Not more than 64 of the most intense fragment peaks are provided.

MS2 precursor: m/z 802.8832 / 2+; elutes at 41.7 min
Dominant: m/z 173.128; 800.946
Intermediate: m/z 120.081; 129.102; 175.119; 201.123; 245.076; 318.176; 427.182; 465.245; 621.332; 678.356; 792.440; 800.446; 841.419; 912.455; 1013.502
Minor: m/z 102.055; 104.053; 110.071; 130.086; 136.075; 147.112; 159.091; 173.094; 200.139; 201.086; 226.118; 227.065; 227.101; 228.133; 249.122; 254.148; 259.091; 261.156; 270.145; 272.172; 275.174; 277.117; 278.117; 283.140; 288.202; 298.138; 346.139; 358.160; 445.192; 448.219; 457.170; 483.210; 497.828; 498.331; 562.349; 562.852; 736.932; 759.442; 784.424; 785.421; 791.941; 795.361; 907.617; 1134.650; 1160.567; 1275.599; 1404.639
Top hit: SIEDFTAYGGVFGNK (0.99)
PTMs: none | Monoisotopic mass: 1603.7518 Da | Precursor mass error: +0.0 ppm | Backbone bonds with an ion: 12 of 14 | Precursor neutral mass: 1603.752 Da | Order not fixed by the main ion series: S1-I2, G10-V11
Peak assignments: y1 = 147.112, y2 = 261.156, y3 = 318.176, y4 = 465.245, y6 = 621.332, y7 = 678.356, y8 = 841.419, y9 = 912.455, y10 = 1013.502, y11 = 1160.567, y12 = 1275.599, y13 = 1404.639, b2 = 201.123, b4 = 445.192, y1-H2O = 129.102, y1-NH3 = 130.086, y4-NH3 = 448.219, b4-H2O = 427.182, a2 = 173.128, int ED-H2O = 227.065, int ED = 245.076, int FT = 249.122, int IED = 358.160, immonium E = 102.055, immonium F = 120.081, immonium Y = 136.075

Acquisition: Sample origin: Homo sapiens. Peptide fragmentation: HCD.